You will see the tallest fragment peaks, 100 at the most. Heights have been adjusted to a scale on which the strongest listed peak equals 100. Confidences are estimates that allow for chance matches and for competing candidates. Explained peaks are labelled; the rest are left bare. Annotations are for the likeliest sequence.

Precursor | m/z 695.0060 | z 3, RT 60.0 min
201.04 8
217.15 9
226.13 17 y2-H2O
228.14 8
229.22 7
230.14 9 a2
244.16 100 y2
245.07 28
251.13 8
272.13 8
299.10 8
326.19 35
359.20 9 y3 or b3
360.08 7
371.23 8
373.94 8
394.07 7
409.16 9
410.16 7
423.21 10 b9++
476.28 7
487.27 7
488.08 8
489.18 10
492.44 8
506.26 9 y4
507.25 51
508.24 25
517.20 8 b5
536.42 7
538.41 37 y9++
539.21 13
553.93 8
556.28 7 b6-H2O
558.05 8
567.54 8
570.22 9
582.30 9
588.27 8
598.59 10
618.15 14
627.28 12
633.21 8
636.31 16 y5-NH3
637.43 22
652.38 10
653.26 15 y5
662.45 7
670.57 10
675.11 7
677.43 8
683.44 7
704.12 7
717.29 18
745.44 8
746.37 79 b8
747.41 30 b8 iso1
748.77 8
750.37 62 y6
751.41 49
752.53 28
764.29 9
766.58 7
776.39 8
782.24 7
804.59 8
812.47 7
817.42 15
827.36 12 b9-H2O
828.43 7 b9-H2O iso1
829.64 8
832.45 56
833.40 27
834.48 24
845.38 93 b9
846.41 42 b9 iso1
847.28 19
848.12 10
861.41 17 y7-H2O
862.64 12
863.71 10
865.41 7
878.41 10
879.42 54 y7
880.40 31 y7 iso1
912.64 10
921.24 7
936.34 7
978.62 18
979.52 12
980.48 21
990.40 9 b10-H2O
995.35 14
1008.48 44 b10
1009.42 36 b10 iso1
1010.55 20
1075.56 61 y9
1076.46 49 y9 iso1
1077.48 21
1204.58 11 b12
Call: KETSAGGDVYPVEPFFDPK - very high, 99%
Modified residues: none
Formula: C96H139N21O31
Calculated mass: 2081.9946 Da
Intensity explained: 48%
Bonds covered: 9 of 18
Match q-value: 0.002
Neutral mass: 2081.996 Da
Termini: one end was not made by the enzyme

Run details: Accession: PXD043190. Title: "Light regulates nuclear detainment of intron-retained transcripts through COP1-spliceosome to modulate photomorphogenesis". The sample under study is from Arabidopsis thaliana. Sample conditions: genotype: DCS6 overexpression (YFP tag); treatment: immunoprecipitation bait DCS6 (YFP tag). Cleaved with trypsin. MS/MS on Orbitrap Fusion, fragmentation by HCD. Fragment masses are of low resolution, good to about 0.5 m/z.